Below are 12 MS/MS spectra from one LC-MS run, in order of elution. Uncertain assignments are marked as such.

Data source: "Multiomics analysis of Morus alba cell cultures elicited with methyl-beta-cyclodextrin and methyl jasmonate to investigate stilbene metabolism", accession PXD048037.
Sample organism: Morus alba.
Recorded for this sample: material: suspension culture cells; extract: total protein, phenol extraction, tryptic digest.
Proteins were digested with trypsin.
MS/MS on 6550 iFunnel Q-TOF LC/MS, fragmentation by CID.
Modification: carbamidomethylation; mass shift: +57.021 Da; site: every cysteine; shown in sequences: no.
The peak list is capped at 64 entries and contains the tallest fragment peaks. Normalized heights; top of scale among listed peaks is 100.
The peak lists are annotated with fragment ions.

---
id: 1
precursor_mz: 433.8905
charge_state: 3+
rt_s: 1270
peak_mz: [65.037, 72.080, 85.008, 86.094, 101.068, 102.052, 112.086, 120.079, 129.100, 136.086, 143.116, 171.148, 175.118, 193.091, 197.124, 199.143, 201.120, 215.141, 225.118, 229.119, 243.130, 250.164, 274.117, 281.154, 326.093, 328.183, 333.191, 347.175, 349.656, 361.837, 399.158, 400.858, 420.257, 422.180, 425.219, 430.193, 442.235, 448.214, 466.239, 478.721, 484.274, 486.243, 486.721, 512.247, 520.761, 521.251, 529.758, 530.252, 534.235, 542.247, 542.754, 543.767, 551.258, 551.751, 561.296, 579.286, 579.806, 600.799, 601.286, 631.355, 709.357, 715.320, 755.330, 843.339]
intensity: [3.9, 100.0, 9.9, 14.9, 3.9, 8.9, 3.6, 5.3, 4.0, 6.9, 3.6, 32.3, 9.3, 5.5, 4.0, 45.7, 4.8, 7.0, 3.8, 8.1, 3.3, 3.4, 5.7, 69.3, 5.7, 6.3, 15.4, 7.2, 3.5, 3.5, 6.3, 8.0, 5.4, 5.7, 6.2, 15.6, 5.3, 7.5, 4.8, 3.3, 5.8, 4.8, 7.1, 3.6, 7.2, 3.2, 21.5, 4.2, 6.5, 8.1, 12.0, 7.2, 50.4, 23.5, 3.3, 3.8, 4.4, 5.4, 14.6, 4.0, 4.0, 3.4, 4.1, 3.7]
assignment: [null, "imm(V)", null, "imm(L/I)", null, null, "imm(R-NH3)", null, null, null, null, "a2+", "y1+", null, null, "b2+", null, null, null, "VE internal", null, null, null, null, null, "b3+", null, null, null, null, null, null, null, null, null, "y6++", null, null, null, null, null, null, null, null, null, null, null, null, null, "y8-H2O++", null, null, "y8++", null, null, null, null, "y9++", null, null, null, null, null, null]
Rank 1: VVELTCDK(carb)HR - low, 45%

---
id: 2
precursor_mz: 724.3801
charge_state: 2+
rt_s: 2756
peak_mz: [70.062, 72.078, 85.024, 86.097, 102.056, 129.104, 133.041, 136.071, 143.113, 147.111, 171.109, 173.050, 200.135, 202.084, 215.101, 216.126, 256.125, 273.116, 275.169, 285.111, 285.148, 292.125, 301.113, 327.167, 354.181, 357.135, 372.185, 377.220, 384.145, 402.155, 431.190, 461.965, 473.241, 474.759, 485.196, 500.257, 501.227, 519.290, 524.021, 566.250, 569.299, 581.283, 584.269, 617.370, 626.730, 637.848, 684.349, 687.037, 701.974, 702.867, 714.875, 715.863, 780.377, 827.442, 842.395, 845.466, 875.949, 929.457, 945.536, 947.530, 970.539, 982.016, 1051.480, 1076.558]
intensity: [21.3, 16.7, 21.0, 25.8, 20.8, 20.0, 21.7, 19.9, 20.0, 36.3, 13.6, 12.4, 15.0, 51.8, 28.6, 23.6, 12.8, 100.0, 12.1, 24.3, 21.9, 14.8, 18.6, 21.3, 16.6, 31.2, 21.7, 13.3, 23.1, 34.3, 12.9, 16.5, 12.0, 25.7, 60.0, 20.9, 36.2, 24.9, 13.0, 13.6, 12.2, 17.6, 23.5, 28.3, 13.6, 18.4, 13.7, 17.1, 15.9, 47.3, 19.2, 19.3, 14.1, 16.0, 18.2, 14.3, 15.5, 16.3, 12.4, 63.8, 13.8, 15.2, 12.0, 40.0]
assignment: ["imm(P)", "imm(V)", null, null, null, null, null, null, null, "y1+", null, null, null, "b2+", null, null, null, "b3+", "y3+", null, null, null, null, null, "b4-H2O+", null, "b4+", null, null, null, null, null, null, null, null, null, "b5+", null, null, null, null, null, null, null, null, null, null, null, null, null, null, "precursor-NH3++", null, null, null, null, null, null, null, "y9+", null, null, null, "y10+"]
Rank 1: SNAVEPAK(carb)SVFGAK - low, 40%

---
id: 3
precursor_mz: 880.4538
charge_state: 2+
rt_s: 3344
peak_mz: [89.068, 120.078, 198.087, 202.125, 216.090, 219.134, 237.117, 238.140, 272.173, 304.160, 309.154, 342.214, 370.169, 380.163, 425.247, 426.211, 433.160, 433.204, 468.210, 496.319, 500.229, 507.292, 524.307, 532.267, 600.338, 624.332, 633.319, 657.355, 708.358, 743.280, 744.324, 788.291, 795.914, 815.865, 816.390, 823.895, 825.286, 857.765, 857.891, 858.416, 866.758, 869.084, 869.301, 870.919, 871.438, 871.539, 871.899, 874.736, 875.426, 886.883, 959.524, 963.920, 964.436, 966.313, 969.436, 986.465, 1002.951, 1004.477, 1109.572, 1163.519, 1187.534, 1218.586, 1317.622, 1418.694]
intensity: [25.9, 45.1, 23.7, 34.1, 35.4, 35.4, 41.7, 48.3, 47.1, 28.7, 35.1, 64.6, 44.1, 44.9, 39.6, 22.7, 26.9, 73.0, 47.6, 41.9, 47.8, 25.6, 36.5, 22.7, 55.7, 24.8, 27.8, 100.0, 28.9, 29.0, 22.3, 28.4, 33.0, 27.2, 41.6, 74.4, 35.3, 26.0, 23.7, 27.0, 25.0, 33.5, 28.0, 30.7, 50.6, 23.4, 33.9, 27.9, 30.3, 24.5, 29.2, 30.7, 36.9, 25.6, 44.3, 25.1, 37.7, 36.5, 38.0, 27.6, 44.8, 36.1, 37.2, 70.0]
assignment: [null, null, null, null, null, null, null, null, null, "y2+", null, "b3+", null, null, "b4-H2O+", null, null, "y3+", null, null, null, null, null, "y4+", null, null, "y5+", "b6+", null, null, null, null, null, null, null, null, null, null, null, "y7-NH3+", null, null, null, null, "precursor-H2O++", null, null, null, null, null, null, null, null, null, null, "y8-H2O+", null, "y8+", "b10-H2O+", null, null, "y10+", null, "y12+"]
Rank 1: VAK(carb)TVDVEELTVEER - fairly high, 85%
Theoretical neutral mass: 1758.9000 Da

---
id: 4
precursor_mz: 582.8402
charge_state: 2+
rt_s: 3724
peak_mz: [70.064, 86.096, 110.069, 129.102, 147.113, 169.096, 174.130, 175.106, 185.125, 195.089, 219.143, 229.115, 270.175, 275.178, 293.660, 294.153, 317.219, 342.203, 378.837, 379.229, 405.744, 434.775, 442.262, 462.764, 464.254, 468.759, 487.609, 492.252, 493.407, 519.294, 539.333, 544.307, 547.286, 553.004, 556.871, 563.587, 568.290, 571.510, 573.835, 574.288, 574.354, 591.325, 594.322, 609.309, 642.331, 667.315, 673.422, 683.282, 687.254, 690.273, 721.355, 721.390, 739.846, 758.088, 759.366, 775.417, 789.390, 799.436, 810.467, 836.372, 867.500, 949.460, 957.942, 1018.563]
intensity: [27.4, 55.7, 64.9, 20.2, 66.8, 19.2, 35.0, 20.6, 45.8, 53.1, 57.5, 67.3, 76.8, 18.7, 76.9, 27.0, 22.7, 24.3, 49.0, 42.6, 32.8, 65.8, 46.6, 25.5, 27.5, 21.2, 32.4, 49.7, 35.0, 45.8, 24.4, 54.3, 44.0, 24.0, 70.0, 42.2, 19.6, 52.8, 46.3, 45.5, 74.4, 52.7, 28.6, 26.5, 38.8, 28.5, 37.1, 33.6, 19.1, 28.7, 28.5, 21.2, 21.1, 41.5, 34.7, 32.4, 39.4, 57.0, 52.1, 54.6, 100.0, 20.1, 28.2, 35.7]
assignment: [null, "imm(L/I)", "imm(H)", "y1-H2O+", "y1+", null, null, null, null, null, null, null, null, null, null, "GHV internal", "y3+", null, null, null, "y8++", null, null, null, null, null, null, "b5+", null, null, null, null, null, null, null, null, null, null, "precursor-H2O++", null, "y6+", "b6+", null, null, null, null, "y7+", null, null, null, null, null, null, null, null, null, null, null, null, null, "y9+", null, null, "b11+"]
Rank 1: (fo)-VGIGHVSIGGLK - fairly high, 85%
Theoretical neutral mass: 1163.6663 Da

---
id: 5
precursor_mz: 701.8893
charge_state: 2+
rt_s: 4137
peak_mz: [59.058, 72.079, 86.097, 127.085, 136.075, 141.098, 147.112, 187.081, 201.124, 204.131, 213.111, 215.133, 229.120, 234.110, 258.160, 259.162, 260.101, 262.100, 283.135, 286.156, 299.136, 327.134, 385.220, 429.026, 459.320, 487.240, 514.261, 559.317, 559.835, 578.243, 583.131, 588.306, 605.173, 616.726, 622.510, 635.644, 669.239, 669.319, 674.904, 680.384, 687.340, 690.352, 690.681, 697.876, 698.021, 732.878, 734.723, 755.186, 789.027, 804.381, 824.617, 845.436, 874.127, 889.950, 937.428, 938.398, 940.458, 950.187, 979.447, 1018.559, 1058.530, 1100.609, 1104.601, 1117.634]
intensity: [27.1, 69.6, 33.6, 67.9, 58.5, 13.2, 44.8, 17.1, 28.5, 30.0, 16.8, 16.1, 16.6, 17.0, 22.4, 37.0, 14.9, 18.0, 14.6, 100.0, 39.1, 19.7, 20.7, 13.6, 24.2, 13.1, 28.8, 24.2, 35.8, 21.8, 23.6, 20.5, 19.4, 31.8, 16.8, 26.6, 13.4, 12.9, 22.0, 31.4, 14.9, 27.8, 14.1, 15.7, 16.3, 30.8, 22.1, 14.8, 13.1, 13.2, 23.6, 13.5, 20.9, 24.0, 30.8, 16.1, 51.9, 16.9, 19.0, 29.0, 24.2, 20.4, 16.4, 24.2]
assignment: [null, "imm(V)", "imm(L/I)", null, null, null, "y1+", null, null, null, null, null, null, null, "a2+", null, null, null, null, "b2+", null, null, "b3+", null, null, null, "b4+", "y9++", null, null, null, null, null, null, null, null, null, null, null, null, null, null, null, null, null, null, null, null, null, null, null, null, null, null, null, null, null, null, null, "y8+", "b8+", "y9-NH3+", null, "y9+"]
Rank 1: VWVEEK(carb)MLVVK - medium, 75% or VWVEEKMLVVK(carb) - very low, 5%

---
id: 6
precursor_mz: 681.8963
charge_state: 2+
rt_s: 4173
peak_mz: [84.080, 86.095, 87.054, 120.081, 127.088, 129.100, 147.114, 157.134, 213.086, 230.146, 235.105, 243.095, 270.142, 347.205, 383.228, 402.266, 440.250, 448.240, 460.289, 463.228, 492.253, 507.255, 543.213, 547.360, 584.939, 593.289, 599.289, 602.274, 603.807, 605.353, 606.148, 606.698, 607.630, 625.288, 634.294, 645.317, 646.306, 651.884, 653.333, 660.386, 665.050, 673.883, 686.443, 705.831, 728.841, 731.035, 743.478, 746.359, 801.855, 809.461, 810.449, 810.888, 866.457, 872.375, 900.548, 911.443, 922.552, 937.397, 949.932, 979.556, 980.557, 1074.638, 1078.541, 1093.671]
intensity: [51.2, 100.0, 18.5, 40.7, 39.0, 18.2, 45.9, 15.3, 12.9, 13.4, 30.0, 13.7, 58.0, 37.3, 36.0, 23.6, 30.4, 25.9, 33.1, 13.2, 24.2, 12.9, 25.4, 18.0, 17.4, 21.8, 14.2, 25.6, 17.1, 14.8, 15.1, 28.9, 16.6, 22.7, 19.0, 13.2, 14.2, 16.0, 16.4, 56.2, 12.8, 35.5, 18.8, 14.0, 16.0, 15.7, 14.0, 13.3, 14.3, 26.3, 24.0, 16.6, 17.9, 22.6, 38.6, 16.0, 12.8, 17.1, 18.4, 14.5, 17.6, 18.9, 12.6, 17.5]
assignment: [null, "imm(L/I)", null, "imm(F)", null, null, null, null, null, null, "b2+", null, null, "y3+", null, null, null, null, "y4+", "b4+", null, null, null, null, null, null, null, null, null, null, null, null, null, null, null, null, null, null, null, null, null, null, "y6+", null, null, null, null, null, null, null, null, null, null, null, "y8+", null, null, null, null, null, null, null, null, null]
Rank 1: FSGK(carb)DVILIATR - very low, 30%

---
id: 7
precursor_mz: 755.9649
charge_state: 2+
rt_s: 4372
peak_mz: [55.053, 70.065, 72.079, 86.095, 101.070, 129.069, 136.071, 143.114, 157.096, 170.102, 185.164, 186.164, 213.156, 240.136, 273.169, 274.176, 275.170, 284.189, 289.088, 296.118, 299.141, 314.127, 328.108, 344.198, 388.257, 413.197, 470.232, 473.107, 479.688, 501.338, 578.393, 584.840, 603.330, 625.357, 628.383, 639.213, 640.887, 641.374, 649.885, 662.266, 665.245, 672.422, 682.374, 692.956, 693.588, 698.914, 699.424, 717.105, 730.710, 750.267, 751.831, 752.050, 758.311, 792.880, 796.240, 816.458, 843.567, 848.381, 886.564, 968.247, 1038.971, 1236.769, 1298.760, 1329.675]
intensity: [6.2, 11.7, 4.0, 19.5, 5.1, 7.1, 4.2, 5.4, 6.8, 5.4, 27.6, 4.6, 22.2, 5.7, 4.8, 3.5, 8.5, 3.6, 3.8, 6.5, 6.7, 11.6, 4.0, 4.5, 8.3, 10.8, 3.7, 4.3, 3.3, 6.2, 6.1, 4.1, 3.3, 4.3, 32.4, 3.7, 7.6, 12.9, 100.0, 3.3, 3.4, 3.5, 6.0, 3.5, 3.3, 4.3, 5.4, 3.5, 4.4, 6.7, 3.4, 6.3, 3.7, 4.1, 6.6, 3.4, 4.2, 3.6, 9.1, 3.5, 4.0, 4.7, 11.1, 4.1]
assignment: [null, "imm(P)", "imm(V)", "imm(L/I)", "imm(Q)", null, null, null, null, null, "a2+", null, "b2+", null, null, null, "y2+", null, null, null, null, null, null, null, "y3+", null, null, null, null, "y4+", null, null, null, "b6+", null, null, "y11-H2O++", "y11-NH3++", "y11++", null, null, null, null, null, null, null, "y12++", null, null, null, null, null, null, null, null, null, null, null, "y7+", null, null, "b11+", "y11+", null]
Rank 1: IVPSEVTIK(carb)LLQK - medium, 80%

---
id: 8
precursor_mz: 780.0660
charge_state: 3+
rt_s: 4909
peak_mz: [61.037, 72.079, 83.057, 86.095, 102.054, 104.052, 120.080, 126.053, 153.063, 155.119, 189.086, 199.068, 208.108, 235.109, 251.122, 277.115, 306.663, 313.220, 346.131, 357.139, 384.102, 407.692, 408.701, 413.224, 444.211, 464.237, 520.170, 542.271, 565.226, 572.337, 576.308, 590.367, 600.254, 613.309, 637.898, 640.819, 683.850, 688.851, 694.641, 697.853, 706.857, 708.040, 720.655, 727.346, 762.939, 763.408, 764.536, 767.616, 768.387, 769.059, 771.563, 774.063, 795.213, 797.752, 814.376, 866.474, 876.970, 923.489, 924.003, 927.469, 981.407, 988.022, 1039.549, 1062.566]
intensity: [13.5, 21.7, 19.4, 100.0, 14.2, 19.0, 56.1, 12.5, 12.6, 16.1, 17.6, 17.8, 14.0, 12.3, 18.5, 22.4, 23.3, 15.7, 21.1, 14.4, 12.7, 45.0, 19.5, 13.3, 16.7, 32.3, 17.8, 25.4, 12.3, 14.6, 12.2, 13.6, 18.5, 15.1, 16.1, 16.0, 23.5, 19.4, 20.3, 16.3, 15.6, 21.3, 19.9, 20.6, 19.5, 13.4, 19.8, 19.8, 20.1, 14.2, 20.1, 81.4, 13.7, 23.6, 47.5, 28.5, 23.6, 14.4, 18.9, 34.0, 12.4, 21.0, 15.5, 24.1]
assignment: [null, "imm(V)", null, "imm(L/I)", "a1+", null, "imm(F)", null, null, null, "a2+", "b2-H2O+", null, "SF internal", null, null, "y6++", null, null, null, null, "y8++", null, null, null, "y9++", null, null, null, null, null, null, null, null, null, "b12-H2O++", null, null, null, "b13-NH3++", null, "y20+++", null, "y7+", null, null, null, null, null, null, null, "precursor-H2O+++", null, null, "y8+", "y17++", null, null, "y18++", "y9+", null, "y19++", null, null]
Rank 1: ESFQN(deam)GTLHLIGLLSDGGVHSR - low, 55% or ESFQ(deam)NGTLHLIGLLSDGGVHSR - very low, 10%

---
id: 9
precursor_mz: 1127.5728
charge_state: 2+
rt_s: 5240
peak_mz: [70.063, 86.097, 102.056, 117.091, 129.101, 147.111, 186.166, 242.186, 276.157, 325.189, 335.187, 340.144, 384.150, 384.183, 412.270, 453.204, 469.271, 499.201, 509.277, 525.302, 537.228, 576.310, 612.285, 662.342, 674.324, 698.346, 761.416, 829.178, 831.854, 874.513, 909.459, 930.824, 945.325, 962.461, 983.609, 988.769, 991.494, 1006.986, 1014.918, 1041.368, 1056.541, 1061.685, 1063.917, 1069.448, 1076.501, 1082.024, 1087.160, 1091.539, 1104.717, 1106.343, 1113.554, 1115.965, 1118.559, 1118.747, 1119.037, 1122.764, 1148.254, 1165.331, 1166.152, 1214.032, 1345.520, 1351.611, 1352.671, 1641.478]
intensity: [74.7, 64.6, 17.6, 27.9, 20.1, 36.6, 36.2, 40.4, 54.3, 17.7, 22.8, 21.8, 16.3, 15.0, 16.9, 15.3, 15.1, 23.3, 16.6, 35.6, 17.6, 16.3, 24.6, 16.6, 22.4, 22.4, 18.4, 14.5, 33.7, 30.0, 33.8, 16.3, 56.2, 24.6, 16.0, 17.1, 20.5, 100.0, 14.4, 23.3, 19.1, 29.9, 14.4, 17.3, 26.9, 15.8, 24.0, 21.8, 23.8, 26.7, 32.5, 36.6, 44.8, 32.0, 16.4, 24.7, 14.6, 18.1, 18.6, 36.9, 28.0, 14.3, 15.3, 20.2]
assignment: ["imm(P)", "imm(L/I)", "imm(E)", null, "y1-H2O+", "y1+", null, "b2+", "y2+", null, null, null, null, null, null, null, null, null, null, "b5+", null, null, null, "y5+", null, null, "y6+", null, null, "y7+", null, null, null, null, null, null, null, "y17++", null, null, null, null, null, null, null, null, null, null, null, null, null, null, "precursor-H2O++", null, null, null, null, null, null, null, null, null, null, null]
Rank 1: IKPADNTYSFNELVSLWEK - medium, 80%

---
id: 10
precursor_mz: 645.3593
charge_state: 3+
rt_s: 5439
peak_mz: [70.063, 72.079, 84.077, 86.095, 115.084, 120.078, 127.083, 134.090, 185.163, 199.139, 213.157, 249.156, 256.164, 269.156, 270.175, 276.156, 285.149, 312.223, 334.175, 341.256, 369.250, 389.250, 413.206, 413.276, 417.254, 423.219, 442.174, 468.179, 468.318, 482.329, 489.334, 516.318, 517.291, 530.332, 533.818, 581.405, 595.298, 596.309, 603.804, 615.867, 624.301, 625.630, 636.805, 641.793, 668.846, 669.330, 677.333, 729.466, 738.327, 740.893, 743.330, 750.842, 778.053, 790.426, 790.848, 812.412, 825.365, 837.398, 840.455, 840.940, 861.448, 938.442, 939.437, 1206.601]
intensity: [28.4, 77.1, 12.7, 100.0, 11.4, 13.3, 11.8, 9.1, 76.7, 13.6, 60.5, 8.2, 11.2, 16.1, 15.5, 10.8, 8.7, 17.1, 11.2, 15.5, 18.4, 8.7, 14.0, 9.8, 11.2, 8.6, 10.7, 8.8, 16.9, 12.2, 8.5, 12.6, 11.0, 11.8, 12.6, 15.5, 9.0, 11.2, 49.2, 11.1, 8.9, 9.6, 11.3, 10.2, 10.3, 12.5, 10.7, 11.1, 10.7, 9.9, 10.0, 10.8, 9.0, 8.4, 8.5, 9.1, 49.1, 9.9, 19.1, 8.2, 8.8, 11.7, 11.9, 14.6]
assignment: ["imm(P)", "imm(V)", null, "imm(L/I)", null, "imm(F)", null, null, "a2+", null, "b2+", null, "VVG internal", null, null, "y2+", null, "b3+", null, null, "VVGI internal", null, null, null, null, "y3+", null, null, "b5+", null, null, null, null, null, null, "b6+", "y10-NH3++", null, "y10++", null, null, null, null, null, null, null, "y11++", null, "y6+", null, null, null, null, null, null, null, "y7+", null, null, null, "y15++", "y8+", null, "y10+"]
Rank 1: IVVVGIFPK(carb)LSGEEFEK - fairly high, 90%
Theoretical neutral mass: 1933.0561 Da

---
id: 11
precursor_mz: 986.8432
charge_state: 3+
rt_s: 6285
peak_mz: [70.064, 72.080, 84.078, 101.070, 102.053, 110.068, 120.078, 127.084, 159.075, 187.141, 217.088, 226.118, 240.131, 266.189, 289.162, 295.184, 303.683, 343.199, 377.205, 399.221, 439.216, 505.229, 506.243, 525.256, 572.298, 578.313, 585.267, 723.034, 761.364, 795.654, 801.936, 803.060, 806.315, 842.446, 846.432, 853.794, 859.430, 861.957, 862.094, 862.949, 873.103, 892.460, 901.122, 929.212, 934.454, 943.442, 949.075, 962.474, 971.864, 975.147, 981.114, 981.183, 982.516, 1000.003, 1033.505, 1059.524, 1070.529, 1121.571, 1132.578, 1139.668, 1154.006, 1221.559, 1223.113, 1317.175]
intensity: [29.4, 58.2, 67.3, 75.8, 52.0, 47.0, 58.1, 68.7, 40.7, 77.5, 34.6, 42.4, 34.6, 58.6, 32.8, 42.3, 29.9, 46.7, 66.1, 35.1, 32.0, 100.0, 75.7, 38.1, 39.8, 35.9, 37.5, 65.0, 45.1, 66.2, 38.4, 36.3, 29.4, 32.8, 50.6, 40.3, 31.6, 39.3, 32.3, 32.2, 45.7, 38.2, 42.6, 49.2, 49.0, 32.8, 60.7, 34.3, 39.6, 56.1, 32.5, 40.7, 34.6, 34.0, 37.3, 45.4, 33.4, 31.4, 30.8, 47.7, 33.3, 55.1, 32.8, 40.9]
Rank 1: unidentified

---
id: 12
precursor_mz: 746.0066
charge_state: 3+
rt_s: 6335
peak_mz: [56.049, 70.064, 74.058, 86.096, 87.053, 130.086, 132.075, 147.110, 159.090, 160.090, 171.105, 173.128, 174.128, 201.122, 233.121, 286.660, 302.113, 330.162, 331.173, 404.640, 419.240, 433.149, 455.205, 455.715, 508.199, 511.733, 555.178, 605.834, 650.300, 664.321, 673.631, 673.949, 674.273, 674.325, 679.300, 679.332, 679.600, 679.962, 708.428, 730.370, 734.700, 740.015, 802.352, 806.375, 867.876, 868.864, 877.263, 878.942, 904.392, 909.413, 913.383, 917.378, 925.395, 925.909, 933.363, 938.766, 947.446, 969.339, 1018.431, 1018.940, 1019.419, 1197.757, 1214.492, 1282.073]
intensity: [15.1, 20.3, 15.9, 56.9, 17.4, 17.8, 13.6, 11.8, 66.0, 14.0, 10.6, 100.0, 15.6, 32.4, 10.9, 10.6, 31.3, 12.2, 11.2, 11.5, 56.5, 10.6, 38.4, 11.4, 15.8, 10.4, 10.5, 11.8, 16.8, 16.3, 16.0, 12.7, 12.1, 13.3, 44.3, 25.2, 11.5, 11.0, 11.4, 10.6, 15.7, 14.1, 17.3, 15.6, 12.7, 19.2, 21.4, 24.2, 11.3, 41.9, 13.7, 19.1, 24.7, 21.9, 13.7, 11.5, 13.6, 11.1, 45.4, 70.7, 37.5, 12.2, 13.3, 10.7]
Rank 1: no peptide assigned